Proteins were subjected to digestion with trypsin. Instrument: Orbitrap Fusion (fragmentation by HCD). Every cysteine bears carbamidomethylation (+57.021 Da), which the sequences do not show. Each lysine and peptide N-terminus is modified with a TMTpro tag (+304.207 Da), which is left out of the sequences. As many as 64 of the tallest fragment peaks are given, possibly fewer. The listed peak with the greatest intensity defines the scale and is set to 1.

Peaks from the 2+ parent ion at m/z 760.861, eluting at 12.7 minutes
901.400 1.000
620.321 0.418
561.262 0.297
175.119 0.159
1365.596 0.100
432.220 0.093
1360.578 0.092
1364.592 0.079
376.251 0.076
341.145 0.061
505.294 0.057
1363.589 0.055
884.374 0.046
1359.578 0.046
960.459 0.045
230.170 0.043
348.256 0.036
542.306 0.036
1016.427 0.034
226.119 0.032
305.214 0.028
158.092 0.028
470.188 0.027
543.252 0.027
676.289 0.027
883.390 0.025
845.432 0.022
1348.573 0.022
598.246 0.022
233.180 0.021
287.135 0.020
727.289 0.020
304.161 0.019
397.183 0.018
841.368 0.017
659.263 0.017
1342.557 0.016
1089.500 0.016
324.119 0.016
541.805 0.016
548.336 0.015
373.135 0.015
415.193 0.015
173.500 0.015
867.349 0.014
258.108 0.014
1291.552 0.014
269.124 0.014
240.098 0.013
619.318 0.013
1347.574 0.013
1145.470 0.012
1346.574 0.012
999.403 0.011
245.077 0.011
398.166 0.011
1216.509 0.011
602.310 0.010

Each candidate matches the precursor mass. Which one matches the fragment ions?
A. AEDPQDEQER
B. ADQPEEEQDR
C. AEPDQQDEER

Answer: A
In terms of matched b and y ions, the counts are 14 for A, 5 for B and 8 for C.

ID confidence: 99%
Annotated peaks:
158.092: y1-NH3
175.119: y1
226.119: int. PQ
240.098: int. EQ-H2O
245.077: int. ED
258.108: int. EQ
287.135: y2-NH3
304.161: y2
305.214: whole tag
341.145: int. DPQ
348.256: a1
373.135: int. QDE
376.251: b1
415.193: y3-NH3
432.220: y3
470.188: int. EDPQ
505.294: b2
543.252: y4-H2O
561.262: y4
598.246: int. PQDEQ
602.310: b3-H2O
620.321: b3
659.263: y5-NH3
676.289: y5
727.289: int. PQDEQE
845.432: b5
883.390: y7-H2O
884.374: y7-NH3
901.400: y7
960.459: b6
999.403: y8-NH3
1016.427: y8
1089.500: b7
1145.470: y9